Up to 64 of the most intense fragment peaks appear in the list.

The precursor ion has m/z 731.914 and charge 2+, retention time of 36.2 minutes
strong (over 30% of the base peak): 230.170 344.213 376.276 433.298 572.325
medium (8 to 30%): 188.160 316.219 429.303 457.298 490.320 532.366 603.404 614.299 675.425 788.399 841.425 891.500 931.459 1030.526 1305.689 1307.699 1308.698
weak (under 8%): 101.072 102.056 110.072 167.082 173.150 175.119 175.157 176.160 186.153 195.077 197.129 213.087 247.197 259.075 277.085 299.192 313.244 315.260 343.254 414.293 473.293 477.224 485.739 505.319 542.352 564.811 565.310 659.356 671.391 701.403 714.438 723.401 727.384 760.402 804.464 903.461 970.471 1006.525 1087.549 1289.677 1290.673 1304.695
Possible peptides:
#1 [TMT6plex]-NIDSEE[Methyl]VGK[TMT6plex] 90%
Mods: a TMT 6/10/11-plex tag on the N-terminus, methylation on E6 and a TMT 6/10/11-plex tag on K9
Backbone bonds with an ion: 8 of 8
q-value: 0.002
From protein: Collagen alpha-3(VI) chain (Col6a3, E9PWQ3)
Protein positions: 1777-1785
Taxon: Mus musculus
Ions assigned: 376.28 = y(1)+, 433.30 = y(2)+, 532.37 = y(3)+, 675.43 = y(4)+, 804.46 = y(5)+, 891.50 = y(6)+, 1006.53 = y(7)+, 344.21 = b(1)+, 457.30 = b(2)+, 572.33 = b(3)+, 659.36 = b(4)+, 788.40 = b(5)+, 931.46 = b(6)+, 1030.53 = b(7)+, 1087.55 = b(8)+, 316.22 = a(1)+, 429.30 = a(2)+, 760.40 = a(5)+, 903.46 = a(6)+, 723.40 = parent-NH3++, 102.06 = E immonium, 230.17 = cleaved tag

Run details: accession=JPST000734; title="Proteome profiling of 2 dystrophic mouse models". Species of origin: Mus musculus. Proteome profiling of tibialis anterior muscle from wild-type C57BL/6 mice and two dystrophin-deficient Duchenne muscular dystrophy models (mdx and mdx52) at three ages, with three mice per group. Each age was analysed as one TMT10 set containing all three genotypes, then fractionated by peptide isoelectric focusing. Experimental condition: strain: C57BL/6 background; material: tibialis anterior muscle; health: mixed: healthy and Duchenne muscular dystrophy models; time: 16 weeks of age; multiplexed genotypes: wild type, mdx, mdx52 (3 mice each); fraction: IEF fraction 40. The digesting enzyme was trypsin. Mass spectrometer: Q Exactive. Fragmentation method: HCD.